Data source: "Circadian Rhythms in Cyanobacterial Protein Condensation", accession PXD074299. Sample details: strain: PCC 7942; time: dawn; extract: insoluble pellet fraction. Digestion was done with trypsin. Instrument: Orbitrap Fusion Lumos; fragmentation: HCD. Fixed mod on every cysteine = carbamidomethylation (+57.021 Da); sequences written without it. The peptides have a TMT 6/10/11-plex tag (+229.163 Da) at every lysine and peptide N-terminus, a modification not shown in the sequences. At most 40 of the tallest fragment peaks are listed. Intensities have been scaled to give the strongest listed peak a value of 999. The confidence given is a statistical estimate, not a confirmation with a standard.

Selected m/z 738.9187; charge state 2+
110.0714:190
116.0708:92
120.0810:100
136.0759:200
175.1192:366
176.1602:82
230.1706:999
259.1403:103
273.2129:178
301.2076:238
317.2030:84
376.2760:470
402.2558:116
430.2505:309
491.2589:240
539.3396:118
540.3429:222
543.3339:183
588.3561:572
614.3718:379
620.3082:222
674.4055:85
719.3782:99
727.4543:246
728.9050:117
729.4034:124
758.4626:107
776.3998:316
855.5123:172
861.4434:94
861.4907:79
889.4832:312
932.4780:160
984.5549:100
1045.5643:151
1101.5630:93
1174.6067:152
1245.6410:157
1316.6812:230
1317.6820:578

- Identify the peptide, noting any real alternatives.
  1) SSSEVGIPDK	0.99

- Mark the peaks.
  230.1706 intact tag; 317.2030 b1; 376.2760 y1; 588.3561 y3; 620.3082 b4; 719.3782 b5; 758.4626 y5; 776.3998 b6; 861.4907 a7; 889.4832 b7; 1101.5630 b9
Another precursor seems to contribute: AELALQESQTR/2 at m/z 737.91, with 175.1192 y1; 430.2505 b2; 491.2589 y4; 543.3339 b3; 614.3718 b4; 727.4543 b5; 855.5123 b6; 861.4434 y7; 932.4780 y8; 984.5549 b7; 1045.5643 y9; 1174.6067 y10